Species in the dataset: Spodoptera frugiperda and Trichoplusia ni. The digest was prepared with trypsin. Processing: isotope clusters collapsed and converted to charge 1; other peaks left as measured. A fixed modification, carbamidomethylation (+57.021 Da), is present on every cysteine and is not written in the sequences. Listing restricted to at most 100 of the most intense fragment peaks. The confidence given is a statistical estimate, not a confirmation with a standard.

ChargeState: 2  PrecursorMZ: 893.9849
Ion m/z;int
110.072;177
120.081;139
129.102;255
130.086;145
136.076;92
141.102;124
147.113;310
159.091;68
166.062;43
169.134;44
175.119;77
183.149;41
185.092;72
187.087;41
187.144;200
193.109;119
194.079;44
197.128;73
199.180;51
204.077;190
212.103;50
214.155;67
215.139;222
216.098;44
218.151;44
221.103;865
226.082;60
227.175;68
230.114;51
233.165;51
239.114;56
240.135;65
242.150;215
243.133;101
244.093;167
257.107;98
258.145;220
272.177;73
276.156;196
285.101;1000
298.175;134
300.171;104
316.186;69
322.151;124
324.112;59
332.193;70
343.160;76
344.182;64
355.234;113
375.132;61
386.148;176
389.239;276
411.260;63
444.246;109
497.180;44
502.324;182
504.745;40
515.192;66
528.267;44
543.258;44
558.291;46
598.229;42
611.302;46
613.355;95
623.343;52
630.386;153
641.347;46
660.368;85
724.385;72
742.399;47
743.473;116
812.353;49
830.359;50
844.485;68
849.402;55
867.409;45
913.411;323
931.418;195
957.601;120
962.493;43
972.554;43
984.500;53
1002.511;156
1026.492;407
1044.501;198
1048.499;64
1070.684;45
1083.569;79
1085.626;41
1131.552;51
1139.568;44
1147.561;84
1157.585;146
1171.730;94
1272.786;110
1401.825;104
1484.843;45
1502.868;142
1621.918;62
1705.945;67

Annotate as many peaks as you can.
147.113 = y1 +K; 276.156 = y2 +E; 389.239 = y3 +L; 502.324 = y4 +I; 630.386 = y5 +Q; 743.473 = y6 +I; 957.601 = y8 +TL; 1070.684 = y9 +L; 1171.730 = y10 +T; 1272.786 = y11 +T; 1401.825 = y12 +E; 1502.868 = y13 +T; 285.101 = b2 +M(+15.99)H; 386.148 = b3 +T; 515.192 = b4 +E; 931.418 = b8; 1044.501 = b9 +L; 1157.585 = b10 +I; 129.102 = y1-H2O; 130.086 = y1-NH3; 258.145 = y2-H2O; 613.355 = y5-NH3; 1621.918 = y14-H2O; 221.103 = b2-CH4SO; 322.151 = b3-CH4SO; 497.180 = b4-H2O; 598.229 = b5-H2O; 913.411 = b8-H2O; 1026.492 = b9-H2O; 1139.568 = b10-H2O; 257.107 = a2; 187.144 = int(TL-CO); 197.128 = int(TL-H2O); 199.180 = int(LI-CO); 214.155 = int(IQ-CO); 215.139 = int(TL); 227.175 = int(LI); 239.114 = int(HT); 242.150 = int(IQ); 243.133 = int(LE); 298.175 = int(TTL-H2O); 316.186 = int(TTL); 355.234 = int(LIQ); 110.072 = imm(H)

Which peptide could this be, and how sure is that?
M(+15.99)HTETTLTLIQILEK 99%

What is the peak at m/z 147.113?
m/z: 147.113 | Ion: y1 | Description: the last residue (K), charge 1+

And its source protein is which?
SFRICE_008262 (SFRICE_008262, A0A2H1VCV7, Spodoptera frugiperda), residues 50 to 64 (not unique: other genes encoding it, 2).

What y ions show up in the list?
y1, y2, y3, y4, y5, y6, y8, y9, y10, y11, y12 and y13.

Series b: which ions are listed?
b2, b3, b4, b8, b9 and b10.